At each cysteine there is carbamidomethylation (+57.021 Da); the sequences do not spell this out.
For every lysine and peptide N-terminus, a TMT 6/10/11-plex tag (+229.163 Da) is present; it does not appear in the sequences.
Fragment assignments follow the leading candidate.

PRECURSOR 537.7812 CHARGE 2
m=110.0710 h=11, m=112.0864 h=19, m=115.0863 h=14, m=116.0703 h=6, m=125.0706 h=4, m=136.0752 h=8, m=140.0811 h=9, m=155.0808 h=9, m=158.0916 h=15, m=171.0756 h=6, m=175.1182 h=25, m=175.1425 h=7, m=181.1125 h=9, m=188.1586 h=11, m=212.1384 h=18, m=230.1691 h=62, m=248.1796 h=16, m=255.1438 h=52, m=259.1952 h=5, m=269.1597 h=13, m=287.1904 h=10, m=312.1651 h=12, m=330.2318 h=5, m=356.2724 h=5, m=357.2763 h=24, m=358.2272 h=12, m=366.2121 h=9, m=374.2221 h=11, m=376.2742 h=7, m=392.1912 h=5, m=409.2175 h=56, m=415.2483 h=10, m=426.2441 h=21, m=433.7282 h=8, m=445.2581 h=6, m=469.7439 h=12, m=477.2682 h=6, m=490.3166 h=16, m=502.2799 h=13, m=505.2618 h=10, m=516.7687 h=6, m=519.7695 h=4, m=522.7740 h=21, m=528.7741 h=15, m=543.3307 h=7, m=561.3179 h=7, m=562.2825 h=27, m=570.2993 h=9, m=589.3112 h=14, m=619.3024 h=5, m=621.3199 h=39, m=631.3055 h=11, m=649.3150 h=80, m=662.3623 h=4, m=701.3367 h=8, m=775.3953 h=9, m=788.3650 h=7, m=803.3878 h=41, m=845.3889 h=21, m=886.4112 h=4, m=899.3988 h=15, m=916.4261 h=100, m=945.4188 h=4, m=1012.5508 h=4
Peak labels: 175.12 y_1; 426.24 y_4; 570.30 y_6; 701.34 y_7; 788.37 y_8; 287.19 b_1; 374.22 b_2; 505.26 b_3; 562.28 b_4; 649.32 b_5; 803.39 b_7; 158.09 y_1-NH3; 255.14 y_2-NH3; 312.17 y_3-NH3; 409.22 y_4-NH3; 631.31 b_5-H2O; 259.20 a_1; 477.27 a_3; 621.32 a_5; 775.40 a_7; 528.77 precursor-H2O^2; 155.08 internal PG; 112.09 imm R-NH3; 230.17 intact tag
Leading candidate: GSMGSPGPR 0.99
Modifications: only the fixed ones
Chemical formula: C41[13C]4H76N13[15N]O14S
Mass error: -1.1 ppm
Backbone bonds with an ion: 7 of 8
Stretches of unproven order: P6-G7

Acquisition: The sample material stems from Nematostella vectensis. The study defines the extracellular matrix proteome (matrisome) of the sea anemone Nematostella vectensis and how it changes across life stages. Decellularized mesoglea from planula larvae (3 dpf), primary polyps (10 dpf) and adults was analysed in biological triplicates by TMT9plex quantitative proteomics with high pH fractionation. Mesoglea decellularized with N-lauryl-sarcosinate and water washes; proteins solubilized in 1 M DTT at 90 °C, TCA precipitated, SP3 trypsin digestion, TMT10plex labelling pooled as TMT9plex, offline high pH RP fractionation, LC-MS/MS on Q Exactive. Conditions of this sample: material: decellularized mesoglea (extracellular matrix). Digestion of the proteins employed trypsin. Recorded on Q Exactive.